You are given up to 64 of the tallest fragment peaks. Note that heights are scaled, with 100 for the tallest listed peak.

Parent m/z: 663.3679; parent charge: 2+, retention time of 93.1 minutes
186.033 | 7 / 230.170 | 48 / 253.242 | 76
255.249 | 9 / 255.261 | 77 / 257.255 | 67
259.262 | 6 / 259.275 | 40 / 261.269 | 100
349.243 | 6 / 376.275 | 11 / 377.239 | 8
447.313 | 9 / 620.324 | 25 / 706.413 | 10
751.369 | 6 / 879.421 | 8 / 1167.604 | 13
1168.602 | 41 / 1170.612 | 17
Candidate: [TMT6plex]-FQDMQAK[TMT6plex] [probable, 90%]
PTMs: a TMT 6/10/11-plex tag on the N-terminus and a TMT 6/10/11-plex tag on K7; Mass error: -0.2 ppm; Intensity explained: 22%; Backbone bonds with an ion: 5 of 6; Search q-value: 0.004; Neutral mass: 1324.721 Da; Stretches of unproven order: Q2-D3
Annotation:
mz,ion
230.170,cleaved tag
349.243,a1
376.275,y1
377.239,b1
447.313,y2
620.324,b3
706.413,y4
751.369,b4
879.421,b5

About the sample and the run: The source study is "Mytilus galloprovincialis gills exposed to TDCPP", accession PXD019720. Sample: Mytilus galloprovincialis. Conditions of this sample: run type: fraction series; material: gills; mixed conditions: control, solvent control (acetone) and TDCPP 10 µg/L at 7 and 28 days; extract: high pH reversed-phase peptide fraction; fraction: fraction 5. The sample was digested using trypsin. Instrument used: LTQ Orbitrap Elite.